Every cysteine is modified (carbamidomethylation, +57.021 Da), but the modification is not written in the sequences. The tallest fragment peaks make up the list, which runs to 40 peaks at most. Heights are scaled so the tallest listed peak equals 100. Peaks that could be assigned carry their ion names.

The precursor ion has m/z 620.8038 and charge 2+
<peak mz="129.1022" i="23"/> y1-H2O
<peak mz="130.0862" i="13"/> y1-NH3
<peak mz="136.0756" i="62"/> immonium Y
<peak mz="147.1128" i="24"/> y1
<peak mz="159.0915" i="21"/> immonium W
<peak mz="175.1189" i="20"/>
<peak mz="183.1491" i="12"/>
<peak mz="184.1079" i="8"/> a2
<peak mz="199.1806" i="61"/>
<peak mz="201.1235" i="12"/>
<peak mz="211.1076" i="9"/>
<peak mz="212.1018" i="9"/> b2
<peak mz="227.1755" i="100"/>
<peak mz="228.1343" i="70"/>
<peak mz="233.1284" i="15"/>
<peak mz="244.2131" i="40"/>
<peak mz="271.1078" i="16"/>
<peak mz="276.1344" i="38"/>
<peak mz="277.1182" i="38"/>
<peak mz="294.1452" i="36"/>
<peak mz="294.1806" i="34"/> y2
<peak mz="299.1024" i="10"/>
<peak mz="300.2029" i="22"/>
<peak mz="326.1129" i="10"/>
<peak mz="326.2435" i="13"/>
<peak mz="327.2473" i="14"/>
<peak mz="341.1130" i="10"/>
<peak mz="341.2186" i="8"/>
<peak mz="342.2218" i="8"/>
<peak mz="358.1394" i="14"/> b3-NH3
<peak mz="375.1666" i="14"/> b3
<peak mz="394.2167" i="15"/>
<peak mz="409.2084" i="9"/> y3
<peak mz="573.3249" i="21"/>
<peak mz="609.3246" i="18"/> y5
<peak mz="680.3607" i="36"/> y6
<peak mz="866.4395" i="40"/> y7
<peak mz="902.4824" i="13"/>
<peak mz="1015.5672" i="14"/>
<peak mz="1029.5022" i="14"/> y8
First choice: NPYWASLDFK
Estimated probability: 99%
PTMs: none
Molecular formula: C60H81N13O16
Calculated monoisotopic mass: 1239.5924 Da
Share of listed intensity explained: 35%
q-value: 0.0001
Protein's organism: Entamoeba histolytica
Precursor neutral mass: 1239.593 Da
Residues whose order the peaks leave open: N1-P2, S6-L7

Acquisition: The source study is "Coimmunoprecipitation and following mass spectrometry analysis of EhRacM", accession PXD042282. Biological source: Entamoeba histolytica HM-1:IMSS. The sample: strain: HM-1:IMSS; material: trophozoites; genotype: empty vector (pEhEx-HA mock); treatment: DSP crosslinking; medium: BIS medium; extract: anti-HA co-immunoprecipitation eluate. Proteins were subjected to digestion with trypsin. Acquisition instrument: Orbitrap Fusion Lumos.